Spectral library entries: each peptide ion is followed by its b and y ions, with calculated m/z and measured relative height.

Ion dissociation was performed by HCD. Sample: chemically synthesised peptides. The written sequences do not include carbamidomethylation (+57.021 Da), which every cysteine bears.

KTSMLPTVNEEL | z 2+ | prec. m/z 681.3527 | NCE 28
132.102 20.7 (y1)
230.150 4.8 (b2)
261.145 10.5 (y2)
317.182 2.1 (b3)
390.187 3.6 (y3)
448.222 14.1 (b4)
486.763 6.6 (b9²⁺)
504.230 10.7 (y4)
551.284 24.6 (b10²⁺)
561.307 100.0 (b5)
603.298 2.9 (y5)
615.805 5.9 (b11²⁺)
658.359 5.7 (b6)
704.346 2.1 (y6)
759.407 15.6 (b7)
801.399 56.7 (y7)
858.475 49.5 (b8)
914.483 6.3 (y8)
972.518 19.6 (b9)
1101.561 30.6 (b10)
1230.604 10.2 (b11)

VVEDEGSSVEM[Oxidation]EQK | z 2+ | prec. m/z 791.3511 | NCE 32
147.113 8.3 (y1)
199.144 100.0 (b2)
275.171 11.6 (y2)
328.187 13.0 (b3)
404.214 11.5 (y3)
433.700 1.0 (y7²⁺)
443.214 15.7 (b4)
477.216 0.8 (y8²⁺)
551.249 29.7 (y4)
572.256 5.0 (b5)
627.761 0.8 (y11²⁺)
629.278 2.4 (b6)
680.292 47.1 (y5)
692.283 1.2 (y12²⁺)
741.817 0.8 (y13²⁺)
779.360 20.3 (y6)
866.392 37.5 (y7)
902.410 0.5 (b9)
953.424 21.9 (y8)
1010.446 60.2 (y9)
1031.453 0.5 (b10)
1139.489 19.9 (y10)
1254.515 31.0 (y11)
1383.558 37.7 (y12)
1482.626 2.1 (y13)

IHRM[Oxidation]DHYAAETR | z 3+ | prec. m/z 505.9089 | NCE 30
175.119 11.2 (y1)
276.167 55.0 (y2)
403.690 54.3 (b6²⁺)
424.206 12.6 (y7²⁺)
476.246 44.4 (y4)
485.222 27.5 (b7²⁺)
520.740 22.8 (b8²⁺)
547.283 100.0 (y5)
556.259 9.7 (b9²⁺)
620.780 14.4 (b10²⁺)
633.288 11.0 (y10²⁺)
669.314 11.2 (b5)
710.347 58.5 (y6)
806.373 8.9 (b6)
847.406 8.9 (y7)

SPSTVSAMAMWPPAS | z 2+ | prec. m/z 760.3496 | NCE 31
106.050 0.2 (y1)
177.087 0.9 (y2)
185.092 1.2 (b2)
274.140 21.9 (y3)
371.193 100.0 (y4)
373.172 0.5 (b4)
557.272 2.9 (y5)
559.272 1.2 (b6)
630.309 1.9 (b7)
759.349 0.5 (y7)
761.350 2.5 (b8)
832.387 7.7 (b9)
963.427 5.8 (b10)
1149.507 3.9 (b11)

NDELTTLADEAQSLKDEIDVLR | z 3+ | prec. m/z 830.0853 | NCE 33
175.119 11.5 (y1)
230.077 85.0 (b2)
288.203 4.2 (y2)
359.120 100.0 (b3)
387.271 28.1 (y3)
472.204 14.9 (b4)
494.277 2.4 (y8²⁺)
502.298 7.3 (y4)
573.251 4.7 (b5)
594.335 2.9 (y10²⁺)
615.382 6.7 (y5)
658.364 4.3 (y11²⁺)
693.883 10.2 (y12²⁺)
744.425 12.5 (y6)
758.404 19.4 (y13²⁺)
787.383 1.6 (b7)
815.918 22.8 (y14²⁺)
851.436 60.0 (y15²⁺)
859.452 20.9 (y7)
907.978 36.2 (y16²⁺)
958.502 44.4 (y17²⁺)
987.547 21.1 (y8)
1009.026 59.4 (y18²⁺)
1065.568 22.2 (y19²⁺)
1100.631 9.9 (y9)
1130.089 6.4 (y20²⁺)
1187.663 21.3 (y10)
1315.722 9.4 (y11)
1386.759 9.6 (y12)
1515.801 2.9 (y13)
1630.828 5.9 (y14)
1701.865 3.5 (y15)

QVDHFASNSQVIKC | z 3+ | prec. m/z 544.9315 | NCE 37
179.048 45.7 (y1)
228.134 7.2 (b2)
260.152 1.1 (y4²⁺)
307.143 100.0 (y2)
314.148 2.5 (b5²⁺)
343.161 1.3 (b3)
349.666 1.0 (b6²⁺)
420.228 39.3 (y3)
480.220 9.5 (b4)
493.720 4.9 (b9²⁺)
519.296 19.8 (y4)
627.289 8.2 (b5)
647.354 4.3 (y5)
698.326 7.8 (b6)
734.387 5.6 (y6)
785.358 6.6 (b7)
848.429 1.0 (y7)
899.401 3.6 (b8)
935.461 0.8 (y8)
986.433 4.3 (b9)